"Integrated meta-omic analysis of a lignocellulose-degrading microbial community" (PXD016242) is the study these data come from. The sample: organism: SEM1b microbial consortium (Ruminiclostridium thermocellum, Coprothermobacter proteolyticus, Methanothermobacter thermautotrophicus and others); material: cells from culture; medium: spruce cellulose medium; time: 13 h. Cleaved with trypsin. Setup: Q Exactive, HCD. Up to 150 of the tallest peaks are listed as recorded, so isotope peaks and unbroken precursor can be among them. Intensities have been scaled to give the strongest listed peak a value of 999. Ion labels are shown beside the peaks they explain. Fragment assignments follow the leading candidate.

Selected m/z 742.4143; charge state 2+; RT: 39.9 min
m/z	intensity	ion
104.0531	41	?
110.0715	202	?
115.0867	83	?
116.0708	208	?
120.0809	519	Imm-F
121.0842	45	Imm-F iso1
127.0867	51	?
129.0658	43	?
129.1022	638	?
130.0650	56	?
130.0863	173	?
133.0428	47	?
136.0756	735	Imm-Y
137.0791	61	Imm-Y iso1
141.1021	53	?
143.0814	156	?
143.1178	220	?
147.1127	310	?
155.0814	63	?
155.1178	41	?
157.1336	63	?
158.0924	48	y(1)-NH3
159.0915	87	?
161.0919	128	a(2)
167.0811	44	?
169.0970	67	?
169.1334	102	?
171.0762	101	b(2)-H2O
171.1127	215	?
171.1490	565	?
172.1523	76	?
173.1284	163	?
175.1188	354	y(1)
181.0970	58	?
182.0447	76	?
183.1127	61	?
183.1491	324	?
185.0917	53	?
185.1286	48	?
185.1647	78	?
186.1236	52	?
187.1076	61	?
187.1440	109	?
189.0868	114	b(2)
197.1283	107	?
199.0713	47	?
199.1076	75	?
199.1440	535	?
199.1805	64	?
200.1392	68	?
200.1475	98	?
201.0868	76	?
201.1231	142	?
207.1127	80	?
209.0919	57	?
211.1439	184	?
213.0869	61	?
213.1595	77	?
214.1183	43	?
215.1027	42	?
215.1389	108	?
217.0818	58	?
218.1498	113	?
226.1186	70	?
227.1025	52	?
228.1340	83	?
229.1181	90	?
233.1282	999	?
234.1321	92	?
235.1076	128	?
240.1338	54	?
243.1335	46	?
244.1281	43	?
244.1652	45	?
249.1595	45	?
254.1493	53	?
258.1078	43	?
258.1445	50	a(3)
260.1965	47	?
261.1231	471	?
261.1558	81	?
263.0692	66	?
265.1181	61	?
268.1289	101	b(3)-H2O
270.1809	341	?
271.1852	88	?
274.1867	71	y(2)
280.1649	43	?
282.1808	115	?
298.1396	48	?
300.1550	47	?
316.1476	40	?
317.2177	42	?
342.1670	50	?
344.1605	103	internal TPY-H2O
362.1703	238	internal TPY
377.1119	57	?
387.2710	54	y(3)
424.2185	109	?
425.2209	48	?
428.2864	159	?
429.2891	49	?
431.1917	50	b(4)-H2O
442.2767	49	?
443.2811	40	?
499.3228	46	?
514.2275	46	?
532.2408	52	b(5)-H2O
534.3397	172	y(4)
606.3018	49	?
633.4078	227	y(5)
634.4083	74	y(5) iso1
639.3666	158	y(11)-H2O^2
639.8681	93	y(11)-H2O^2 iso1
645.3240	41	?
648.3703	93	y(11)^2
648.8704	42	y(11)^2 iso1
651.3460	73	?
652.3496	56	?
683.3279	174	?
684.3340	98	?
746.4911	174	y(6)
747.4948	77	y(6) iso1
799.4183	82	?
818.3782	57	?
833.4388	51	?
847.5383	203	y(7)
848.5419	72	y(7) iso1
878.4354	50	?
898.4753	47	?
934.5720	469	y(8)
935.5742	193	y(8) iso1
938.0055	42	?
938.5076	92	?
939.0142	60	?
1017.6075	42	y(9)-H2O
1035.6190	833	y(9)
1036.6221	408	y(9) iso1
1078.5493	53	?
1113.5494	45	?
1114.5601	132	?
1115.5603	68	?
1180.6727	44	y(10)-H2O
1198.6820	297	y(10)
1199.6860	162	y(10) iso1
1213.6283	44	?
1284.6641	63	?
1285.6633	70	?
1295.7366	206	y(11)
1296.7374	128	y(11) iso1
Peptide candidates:
#1 STPYTSTIVFLVR, confident
Molecular formula: C69H110N16O20; Precursor mass error: +3.9 ppm; Share of listed intensity explained: 37%; Cleavages seen: 11 of 12; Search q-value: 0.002; Termini: one end was not made by the enzyme